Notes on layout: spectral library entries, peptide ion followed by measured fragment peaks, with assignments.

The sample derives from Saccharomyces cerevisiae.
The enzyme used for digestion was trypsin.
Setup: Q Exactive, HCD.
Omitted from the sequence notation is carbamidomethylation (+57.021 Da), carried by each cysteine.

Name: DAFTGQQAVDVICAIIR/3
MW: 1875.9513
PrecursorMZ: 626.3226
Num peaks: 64
120.0805 55 Imm-F
123.0800 31
129.1018 5
130.0859 5
136.0751 12
153.0906 5
157.0162 6
159.0757 22 a2
169.0600 5 b2-H2O
173.0101 7
174.9896 10
175.1182 36 y1
183.1004 5
185.1648 6
187.0255 7
187.0704 8 b2
187.1073 8 int VD-CO
189.0054 5
189.9766 12
193.0000 14
196.6078 5
213.0415 12
215.0202 34
215.1024 7 int VD
217.0152 10
231.0154 7
233.6090 5
235.0258 5
235.1069 8
240.0973 11
240.9021 4
247.1843 4
249.1219 7 int FT
263.1016 5
269.0456 5
271.0459 10
288.2016 12 y2
323.1460 6
334.1378 7 b3
345.1576 11 int ICA
348.1531 8
373.2769 6
401.2858 9 y3
467.3896 6
472.3221 26 y4
483.2237 6
515.5812 6
578.3236 6
632.3530 100 y5
633.2992 12
639.3880 7
742.4562 42
745.4359 58 y6
748.3231 11 b7
780.4664 10
781.4707 21
816.2808 7
844.5032 24 y7
959.5287 60 y8
1058.6008 13 y9
1072.3527 7
1129.6407 10 y10
1243.8333 7
1766.0675 8
Estimated confidence: confident

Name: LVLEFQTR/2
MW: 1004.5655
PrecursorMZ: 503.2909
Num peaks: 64
120.0804 22 Imm-F
123.0799 2
129.1018 19
130.0856 6
136.0751 14
143.1171 2
147.1120 11
158.0917 2 y1-NH3
159.0912 1
165.1016 2
173.1278 2
174.9890 1
175.1180 12 y1
183.1482 2
185.1640 74 a2
187.1067 14
187.1431 1
189.9758 1
192.9993 1
197.1275 1
207.1118 2
211.1432 2
213.0418 1
213.1492 2
213.1587 35 b2
215.0200 2
215.1377 13 int LE-CO
227.1012 1
243.1323 12 int LE
244.1645 6
248.1592 5
251.1498 2
259.1392 3 y2-NH3
276.1329 3 int FQ
276.1657 3 y2
294.6927 1
299.0594 4
310.1747 2
326.1063 2
326.2417 2 b3
338.2052 5
349.0653 1
349.5650 2
387.1969 2 y3-NH3
392.9005 1
397.2403 1
397.8894 1
404.1991 2
404.2216 8 y3
447.7286 2
473.1083 1
522.1956 1
534.2644 1 y4-NH3
546.4914 1
551.2909 43 y4
680.3331 33 y5
684.3150 3
793.3590 2
793.4159 100 y6
797.3973 4
833.4188 1
849.4092 2
892.4801 10 y7
984.5340 2
Estimated confidence: confident

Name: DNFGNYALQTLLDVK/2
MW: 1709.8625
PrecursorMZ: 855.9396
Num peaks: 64
120.0802 96 Imm-F
123.0799 11
129.1013 40 y1-H2O
130.0856 9 y1-NH3
136.0748 37 Imm-Y
147.1118 36 y1
175.1178 12
185.0544 25
187.1069 7
187.1428 7 int TL-CO
197.1266 7 int TL-H2O
200.1377 8
212.0646 8 b2-H2O
213.0494 11 b2-NH3
215.0189 7
215.1373 10 int TL
223.9046 7
230.0756 100 b2
246.1796 51 y2
262.1161 7 int NF
272.1704 6
279.0950 6
290.1108 7
308.5617 6
319.1379 8 int NFG
326.1689 11
361.2057 28 y3
377.1425 10 b3
399.0911 7
417.1369 10 b4-NH3
474.2888 35 y4
502.2272 7
531.1797 30 b5-NH3
551.2278 7
587.3737 11 y5
609.8506 8
647.4041 7
688.4196 32 y6
689.1315 7
694.2393 7 b6-NH3
702.3721 8
718.2583 11
723.3535 8
799.4517 13 y7-NH3
811.3185 8
816.4788 41 y7
837.1022 7
871.9301 7
892.4930 11
905.3806 8
907.4821 7
912.4657 8
924.5200 13
929.5627 46 y8
973.5017 8
1000.6000 59 y9
1021.4369 9
1033.5162 12
1035.5251 9
1163.6638 29 y10
1189.4243 9
1197.0621 9
1277.7147 10
1334.7244 38 y12
Estimated confidence: confident

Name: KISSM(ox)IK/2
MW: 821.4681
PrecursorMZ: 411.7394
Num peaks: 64
120.0809 30
129.0975 3
129.1023 100 y1-H2O
130.0863 42 y1-NH3
136.0757 55
141.1021 3
147.1127 52 y1
159.0762 4
175.1187 4
185.1647 8
197.1648 15
202.0820 3
213.0868 2
215.1385 3
221.1031 10
221.1281 4
225.1596 3 b2-NH3
231.1490 4
242.1862 3 b2
249.0982 9
249.1226 3
249.1599 9
270.1081 13
272.1604 4
276.1700 3
294.1808 25
300.1550 15
324.8307 14
333.8832 2
342.8030 11
342.8419 20
360.8142 4
361.2589 4
363.1409 4
370.8333 5
383.1919 9
388.8448 3
389.7945 2
393.8479 3
395.2284 35
401.2025 13
403.2261 30 parent-NH3^2+
404.0175 3
413.7115 12
414.7079 3
417.1754 3
428.2508 3
435.1858 3 int ISSM(ox)
488.2516 3
494.2592 10 y4
506.2595 9
511.2874 7
529.2966 3
533.1620 2
563.2827 5 b5
581.2919 20 y5
658.3561 3 b6-H2O
664.1507 3
676.3655 9 b6
689.3564 4
694.3762 53 y6
704.3586 3
784.7145 3
826.4056 3
Estimated confidence: probable

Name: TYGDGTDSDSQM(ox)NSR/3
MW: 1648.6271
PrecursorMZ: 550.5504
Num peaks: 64
129.1023 5
136.0757 17 Imm-Y
141.0656 3 int GT-H2O
147.1127 4
159.0763 3 int GT
173.0557 5 int GD
174.0911 4
175.0713 4 int DS-CO
175.1190 9 y1
185.0555 5 int DS-H2O
192.1020 6
193.0969 4
203.0661 6 int DS
216.0979 5 int SQ
217.0817 3 int TD
228.0977 3
230.0770 3 int GDG
237.1232 100 a2
256.0928 7 int DGT-H2O
260.1967 4
262.1508 12 y2
265.1180 15 b2
274.1028 4 int DGT
276.1449 3
285.1194 5
286.1032 4
295.1036 6
313.1142 7 int DSQ-H2O
317.1417 4 y5-H2O^2+
331.1243 5 int DSQ
343.1397 7
359.1668 3 y3-NH3
369.6631 3 y6^2+
376.1936 25 y3
410.1298 4
428.1417 6
437.1658 4 b4
446.1525 4
459.2308 26 y4-CH4SO
523.2289 30 y4
540.7871 9
559.2155 4
567.9120 8
570.2620 6
577.2245 3 b6-H2O
587.2890 9 y5-CH4SO
630.2012 3
634.2567 4 y5-NH3
651.2885 10 y5
657.2983 3
674.3214 18 y6-CH4SO
710.2625 5 b7
738.3195 15 y6
789.3476 5 y7-CH4SO
835.3359 4 y7-H2O
853.3463 7 y7
858.3703 4
876.3764 7 y8-CH4SO
912.3205 3 b9
922.3705 4 y8-H2O
940.3787 6 y8
991.4110 4 y9-CH4SO
1038.3894 3
1055.4031 3 y9
Estimated confidence: confident

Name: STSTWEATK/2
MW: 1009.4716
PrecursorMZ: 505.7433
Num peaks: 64
120.0808 3
127.0862 4
129.1020 51 y1-H2O
130.0647 4
130.0860 22 y1-NH3
136.0754 50
142.0859 4
143.0811 77
143.1173 4
147.1124 34 y1
155.0810 4 int AT-H2O
159.0912 27 Imm-W
161.0917 78 a2
171.0758 40 b2-H2O
173.0915 4 int AT
175.1184 6
187.1073 49
189.0865 63 b2
195.0869 10
213.0867 6
226.1180 4
227.1018 5
230.1130 5
230.1499 4 y2-H2O
233.1281 5
234.1444 4
240.0972 11
244.1646 4
246.1551 24
248.1595 26 y2
251.1495 3
258.1076 17 b3-H2O
288.1331 10 int TW
301.1865 4 y3-H2O
308.1698 4
316.1281 14 int WE
319.1966 37 y3
336.0948 5
342.1231 4
357.1548 13
361.1817 3
364.0906 4
371.2006 5
387.1655 6 int WEA
393.6917 14
402.6967 8 y7-H2O^2+
407.2279 16
418.9939 13
430.2284 13 y4-H2O
444.2154 14
448.2392 38 y4
503.2547 4
546.2599 11
557.2322 6
599.8201 3
634.3173 51 y5
649.8378 5
709.0565 3
735.3651 27 y6
783.3646 3
804.3849 15 y7-H2O
822.3970 100 y7
884.4786 9
923.4406 5 y8
Estimated confidence: confident